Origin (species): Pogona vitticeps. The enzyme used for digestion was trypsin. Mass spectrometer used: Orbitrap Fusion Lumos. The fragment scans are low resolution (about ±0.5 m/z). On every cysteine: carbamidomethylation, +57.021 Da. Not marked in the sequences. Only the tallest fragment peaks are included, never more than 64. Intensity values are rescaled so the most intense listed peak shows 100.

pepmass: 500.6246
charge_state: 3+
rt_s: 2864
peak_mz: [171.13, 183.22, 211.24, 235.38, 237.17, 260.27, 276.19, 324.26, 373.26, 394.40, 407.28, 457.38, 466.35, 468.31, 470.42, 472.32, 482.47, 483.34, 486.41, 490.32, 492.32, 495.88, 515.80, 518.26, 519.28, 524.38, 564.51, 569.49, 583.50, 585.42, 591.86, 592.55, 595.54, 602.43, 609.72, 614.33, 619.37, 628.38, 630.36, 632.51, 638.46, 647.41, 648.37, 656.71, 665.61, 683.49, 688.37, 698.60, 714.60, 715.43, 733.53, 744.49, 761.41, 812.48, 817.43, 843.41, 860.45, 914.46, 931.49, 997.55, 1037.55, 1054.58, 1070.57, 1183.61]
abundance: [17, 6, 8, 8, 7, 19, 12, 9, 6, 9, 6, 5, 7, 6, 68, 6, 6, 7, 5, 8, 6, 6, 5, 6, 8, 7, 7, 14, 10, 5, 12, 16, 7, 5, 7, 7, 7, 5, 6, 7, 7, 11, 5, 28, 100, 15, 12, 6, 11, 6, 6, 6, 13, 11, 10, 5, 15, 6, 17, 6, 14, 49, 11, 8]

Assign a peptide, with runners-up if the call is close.
#1 AVFKGGQENVPILK | high, 99%

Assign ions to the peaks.
171.13	b2
260.27	y2
373.26	y3
466.35	b9 2+
470.42	y4
490.32	y9-H2O 2+
515.80	b10 2+
519.28	y10-NH3 2+ or y10-H2O 2+
564.51	b11 2+
569.49	y5
591.86	y11 2+
665.61	y12 2+
683.49	y6
688.37	b7
812.48	y7
817.43	b8
914.46	b9-NH3
931.49	b9
997.55	y9
1037.55	y10-NH3
1054.58	y10

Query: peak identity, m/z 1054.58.
m/z 1054.58 is labelled y10, which refers to the last 10 residues (GGQENVPILK), charge 1+.

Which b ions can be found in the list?
b2, b7, b8, b9, b10 and b11.